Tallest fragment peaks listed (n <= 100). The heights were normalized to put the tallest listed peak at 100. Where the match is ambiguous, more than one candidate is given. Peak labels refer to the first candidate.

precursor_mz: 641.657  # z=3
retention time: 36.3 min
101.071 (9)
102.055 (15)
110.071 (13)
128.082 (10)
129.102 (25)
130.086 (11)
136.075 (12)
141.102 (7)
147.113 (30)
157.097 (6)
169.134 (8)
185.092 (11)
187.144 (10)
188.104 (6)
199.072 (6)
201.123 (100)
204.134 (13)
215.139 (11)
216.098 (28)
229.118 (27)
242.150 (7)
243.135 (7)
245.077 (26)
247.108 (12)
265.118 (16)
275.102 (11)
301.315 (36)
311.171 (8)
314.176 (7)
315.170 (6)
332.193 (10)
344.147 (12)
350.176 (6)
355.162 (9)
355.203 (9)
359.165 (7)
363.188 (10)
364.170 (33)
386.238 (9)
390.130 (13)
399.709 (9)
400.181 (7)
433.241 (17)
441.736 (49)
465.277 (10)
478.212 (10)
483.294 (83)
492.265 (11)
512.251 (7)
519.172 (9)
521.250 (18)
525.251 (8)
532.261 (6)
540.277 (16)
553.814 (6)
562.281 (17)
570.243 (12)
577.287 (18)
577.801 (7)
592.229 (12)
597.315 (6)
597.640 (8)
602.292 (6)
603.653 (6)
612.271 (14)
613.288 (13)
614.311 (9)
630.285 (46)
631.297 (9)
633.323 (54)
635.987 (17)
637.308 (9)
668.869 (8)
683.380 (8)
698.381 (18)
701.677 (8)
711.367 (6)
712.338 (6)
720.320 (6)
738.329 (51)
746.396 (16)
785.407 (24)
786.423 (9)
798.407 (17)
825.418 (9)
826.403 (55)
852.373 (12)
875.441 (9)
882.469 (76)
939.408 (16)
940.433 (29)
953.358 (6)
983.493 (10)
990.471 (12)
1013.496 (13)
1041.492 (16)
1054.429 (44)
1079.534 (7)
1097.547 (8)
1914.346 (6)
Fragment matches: 147.113 = y1 +K | 386.238 = y4 +PAA | 483.294 = y5 +P | 242.150 = y5^2 | 698.381 = y7 +SQ | 785.407 = y8 +S | 882.469 = y9 +P | 441.736 = y9^2 | 492.265 = y10^2 +T | 1097.547 = y11 +N | 359.165 = b3 +N[Deamidated]SR | 630.285 = b6 +PSS | 364.170 = b7^2 +P | 826.403 = b8 +V | 940.433 = b9 +N | 1041.492 = b10 +T | 521.250 = b10^2 | 613.288 = b12^2 +PS | 129.102 = y1-18 | 130.086 = y1-17 | 201.123 = y2-17 | 1079.534 = y11-18 | 540.277 = y11-18^2 | 525.251 = b5-18 | 612.271 = b6-18 | 355.162 = b7-18^2 | 512.251 = b10-18^2 | 712.338 = b14-17^2 | 602.292 = a6 | 798.407 = a8 | 1013.496 = a10 | 635.987 = precursor-17^3 | 157.097 = internal-PS-28 | 185.092 = internal-PS | 188.104 = internal-NT-28 | 216.098 = internal-NT | 311.171 = internal-PVN | 400.181 = internal-NTPS | 101.071 = immonium Q
Ranking:
  N[Deamidated]SRPSSPVNTPSSQPPAAK: confident
Chemical formula: C80H131N25O30 | Monoisotopic mass: 1921.9494 Da | Explained intensity: 53% | Protein match: Protein enabled homolog (Enah, Q03173) | Organism: Mus musculus | Neutral mass: 1921.949 Da | Order taken from the database: N1-R3, P4-S6, S13-Q14, P16-A18

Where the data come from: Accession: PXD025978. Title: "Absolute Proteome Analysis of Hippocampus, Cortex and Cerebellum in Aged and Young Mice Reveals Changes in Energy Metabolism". The sample derives from Mus musculus. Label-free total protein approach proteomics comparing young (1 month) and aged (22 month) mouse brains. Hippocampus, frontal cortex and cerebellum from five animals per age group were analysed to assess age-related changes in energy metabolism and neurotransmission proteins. The digesting enzyme was trypsin. Instrument: Q Exactive HF (fragmentation by HCD).